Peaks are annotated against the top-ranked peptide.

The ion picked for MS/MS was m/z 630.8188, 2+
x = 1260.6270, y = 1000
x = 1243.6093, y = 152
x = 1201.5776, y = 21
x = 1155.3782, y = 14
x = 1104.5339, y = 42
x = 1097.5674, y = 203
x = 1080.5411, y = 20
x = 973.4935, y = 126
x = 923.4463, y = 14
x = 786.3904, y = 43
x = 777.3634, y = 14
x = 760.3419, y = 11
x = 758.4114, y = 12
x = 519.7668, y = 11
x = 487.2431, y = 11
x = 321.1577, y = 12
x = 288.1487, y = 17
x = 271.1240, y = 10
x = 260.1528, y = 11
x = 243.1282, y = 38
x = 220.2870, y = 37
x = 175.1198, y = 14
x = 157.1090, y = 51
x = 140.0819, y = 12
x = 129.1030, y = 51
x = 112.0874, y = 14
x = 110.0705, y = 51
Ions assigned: 777.36 -> y_6 | 973.49 -> y_8 | 487.24 -> y_8²⁺ | 1104.53 -> y_9 | 288.15 -> b_2 | 786.39 -> b_7 | 923.45 -> b_8 | 321.16 -> y_2-NH3 | 760.34 -> y_6-NH3 | 271.12 -> b_2-NH3 | 260.15 -> a_2 | 1260.63 -> parent | 110.07 -> H immonium | 112.09 -> R-NH3 immonium
Best hit: RMPVSSQHRY
ID confidence: 99%
Calculated mass: 1259.6193 Da
Intensity explained: 68%
Bonds covered: 5 of 9
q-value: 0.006
From protein: RAF proto-oncogene serine/threonine-protein kinase (RAF1, P04049)
Position in protein: 223-232
Species: Homo sapiens
Measured neutral mass: 1259.623 Da
Residues whose order the peaks leave open: P3-V4, S5-Q7, R9-Y10

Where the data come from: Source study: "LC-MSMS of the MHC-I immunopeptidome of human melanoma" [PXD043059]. Sampled organism(s): Homo sapiens. The sample: extract: MHC class I immunoprecipitated peptides. Enzyme: none (no digestion step). Run on orbitrap.